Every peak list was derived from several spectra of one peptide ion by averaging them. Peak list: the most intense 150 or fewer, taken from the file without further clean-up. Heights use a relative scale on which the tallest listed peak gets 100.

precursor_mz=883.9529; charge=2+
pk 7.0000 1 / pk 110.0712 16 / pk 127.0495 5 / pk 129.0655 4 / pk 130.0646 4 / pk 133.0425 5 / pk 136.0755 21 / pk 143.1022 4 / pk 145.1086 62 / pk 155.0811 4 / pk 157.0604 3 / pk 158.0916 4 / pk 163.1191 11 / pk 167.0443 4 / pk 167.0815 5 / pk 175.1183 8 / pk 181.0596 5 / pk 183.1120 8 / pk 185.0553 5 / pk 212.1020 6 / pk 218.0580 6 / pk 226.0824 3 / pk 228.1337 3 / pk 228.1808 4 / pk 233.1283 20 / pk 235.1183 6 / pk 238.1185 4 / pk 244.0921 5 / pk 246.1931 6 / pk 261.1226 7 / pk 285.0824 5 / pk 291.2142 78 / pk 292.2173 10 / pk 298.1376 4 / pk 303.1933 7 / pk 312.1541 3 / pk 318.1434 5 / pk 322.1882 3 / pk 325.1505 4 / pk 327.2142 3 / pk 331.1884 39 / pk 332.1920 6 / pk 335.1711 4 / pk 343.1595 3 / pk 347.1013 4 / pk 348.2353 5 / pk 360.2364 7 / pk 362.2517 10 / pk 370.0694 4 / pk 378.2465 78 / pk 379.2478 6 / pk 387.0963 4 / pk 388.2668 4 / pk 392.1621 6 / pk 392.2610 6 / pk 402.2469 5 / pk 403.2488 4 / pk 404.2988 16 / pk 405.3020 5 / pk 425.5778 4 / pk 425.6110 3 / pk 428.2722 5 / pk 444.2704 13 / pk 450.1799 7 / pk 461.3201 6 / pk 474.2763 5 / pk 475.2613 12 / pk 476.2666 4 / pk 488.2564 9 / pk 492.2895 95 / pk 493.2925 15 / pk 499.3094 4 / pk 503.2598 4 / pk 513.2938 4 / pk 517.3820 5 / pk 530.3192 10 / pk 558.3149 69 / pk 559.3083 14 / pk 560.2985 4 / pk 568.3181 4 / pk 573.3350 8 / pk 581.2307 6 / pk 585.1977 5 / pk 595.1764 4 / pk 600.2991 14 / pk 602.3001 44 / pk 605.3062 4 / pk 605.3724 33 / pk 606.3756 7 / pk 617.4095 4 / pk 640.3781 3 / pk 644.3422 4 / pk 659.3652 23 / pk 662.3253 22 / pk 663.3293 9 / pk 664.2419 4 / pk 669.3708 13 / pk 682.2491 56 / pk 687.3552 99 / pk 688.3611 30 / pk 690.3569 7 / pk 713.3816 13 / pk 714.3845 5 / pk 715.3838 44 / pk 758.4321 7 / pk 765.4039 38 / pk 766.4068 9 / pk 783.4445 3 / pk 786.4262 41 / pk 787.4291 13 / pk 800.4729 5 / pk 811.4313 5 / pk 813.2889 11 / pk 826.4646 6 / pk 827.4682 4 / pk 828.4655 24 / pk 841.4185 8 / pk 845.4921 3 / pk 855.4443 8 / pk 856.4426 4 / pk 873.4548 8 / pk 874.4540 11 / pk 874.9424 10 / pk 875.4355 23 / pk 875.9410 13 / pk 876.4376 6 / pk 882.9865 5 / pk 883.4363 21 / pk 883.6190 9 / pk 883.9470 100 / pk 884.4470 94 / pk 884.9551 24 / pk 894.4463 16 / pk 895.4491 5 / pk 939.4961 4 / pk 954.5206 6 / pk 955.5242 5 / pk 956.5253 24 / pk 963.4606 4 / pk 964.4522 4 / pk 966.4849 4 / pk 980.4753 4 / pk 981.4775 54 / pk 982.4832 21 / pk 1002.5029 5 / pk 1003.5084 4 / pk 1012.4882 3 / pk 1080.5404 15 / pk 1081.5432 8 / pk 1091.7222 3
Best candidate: (itraq4)-WINEVSEC(cam)INSK(itraq4)
Chance of being right: 0.99
Formula: C71[13C]6H123N19[15N]2O24S; Calculated monoisotopic mass: 1765.8913 Da; Bond coverage: 11 of 11; Residues the ladder does not order: none
Fragment assignments: 133.0425 (Imm-C(cam)), 145.1086 (cleaved tag), 226.0824 (int(NE-H2O)), 228.1337 (int(IN)), 244.0921 (int(NE)), 291.2142 (y(1)), 292.2173 (y(1) isotope), 303.1933 (a(1)), 325.1505 (int(NEV-H2O)), 331.1884 (b(1)), 332.1920 (b(1) isotope), 343.1595 (int(NEV)), 360.2364 (y(2)-H2O), 378.2465 (y(2)), 379.2478 (y(2) isotope), 444.2704 (b(2)), 474.2763 (y(3)-H2O), 475.2613 (y(3)-NH3), 476.2666 (y(3)-NH3 isotope), 492.2895 (y(3)), 493.2925 (y(3) isotope), 530.3192 (a(3)), 558.3149 (b(3)), 559.3083 (b(3) isotope), 605.3724 (y(4)), 606.3756 (y(4) isotope), 659.3652 (a(4)), 662.3253 (y(10) 2+), 687.3552 (b(4)), 688.3611 (b(4) isotope), 758.4321 (a(5)), 765.4039 (y(5)), 766.4068 (y(5) isotope), 786.4262 (b(5)), 787.4291 (b(5) isotope), 855.4443 (b(6)-H2O), 856.4426 (b(6)-H2O isotope), 873.4548 (b(6)), 874.9424 (precursor-H2O 2+), 875.4355 (precursor-NH3 2+), 875.9410 (precursor-NH3 2+ isotope), 876.4376 (precursor-NH3 2+ 2nd isotope), 883.9470 (precursor 2+), 884.4470 (precursor 2+ isotope), 884.9551 (precursor 2+ 2nd isotope), 894.4463 (y(6)), 895.4491 (y(6) isotope), 963.4606 (y(7)-H2O), 964.4522 (y(7)-NH3), 981.4775 (y(7)), 982.4832 (y(7) isotope), 1002.5029 (b(7)), 1003.5084 (b(7) isotope), 1080.5404 (y(8)), 1081.5432 (y(8) isotope)

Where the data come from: The origin of the sample is Plasmodium falciparum. Fragmented using HCD.